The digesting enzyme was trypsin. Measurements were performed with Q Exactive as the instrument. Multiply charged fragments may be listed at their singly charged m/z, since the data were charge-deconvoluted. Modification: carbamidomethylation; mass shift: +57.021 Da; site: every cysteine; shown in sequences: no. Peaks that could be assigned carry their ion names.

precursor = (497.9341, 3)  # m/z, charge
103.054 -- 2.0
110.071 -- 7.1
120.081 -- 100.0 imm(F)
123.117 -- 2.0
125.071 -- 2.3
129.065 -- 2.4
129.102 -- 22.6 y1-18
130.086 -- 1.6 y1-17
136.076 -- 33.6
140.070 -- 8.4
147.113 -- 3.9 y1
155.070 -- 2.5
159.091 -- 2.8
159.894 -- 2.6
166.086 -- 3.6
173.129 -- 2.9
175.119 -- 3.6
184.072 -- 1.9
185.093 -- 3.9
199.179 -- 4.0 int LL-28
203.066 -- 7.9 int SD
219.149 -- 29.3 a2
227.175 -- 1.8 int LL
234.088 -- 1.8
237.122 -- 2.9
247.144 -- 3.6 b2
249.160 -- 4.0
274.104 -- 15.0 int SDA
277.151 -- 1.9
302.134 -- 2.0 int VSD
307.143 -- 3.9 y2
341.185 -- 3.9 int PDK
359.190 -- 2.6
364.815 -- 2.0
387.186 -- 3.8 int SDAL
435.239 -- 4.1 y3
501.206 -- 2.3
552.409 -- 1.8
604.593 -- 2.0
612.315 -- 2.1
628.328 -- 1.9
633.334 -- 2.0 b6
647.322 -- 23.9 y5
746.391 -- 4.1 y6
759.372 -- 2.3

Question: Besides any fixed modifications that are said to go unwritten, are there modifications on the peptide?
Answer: None to report.

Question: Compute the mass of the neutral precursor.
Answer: Result 1490.780 Da; calc: (m/z − 1.00728) × 3.

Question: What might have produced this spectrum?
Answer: FVSDALLVPDKCK
Probability correct: 0.99

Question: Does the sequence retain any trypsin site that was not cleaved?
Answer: 1 found, after K11.

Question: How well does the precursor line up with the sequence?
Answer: Since the calculated m/z is 497.9340, the error works out to +0.1 ppm.

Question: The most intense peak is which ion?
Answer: Peak at m/z 120.081, assigned imm(F): the immonium ion of phenylalanine.

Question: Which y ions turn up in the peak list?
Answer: y1, y2, y3, y5 and y6.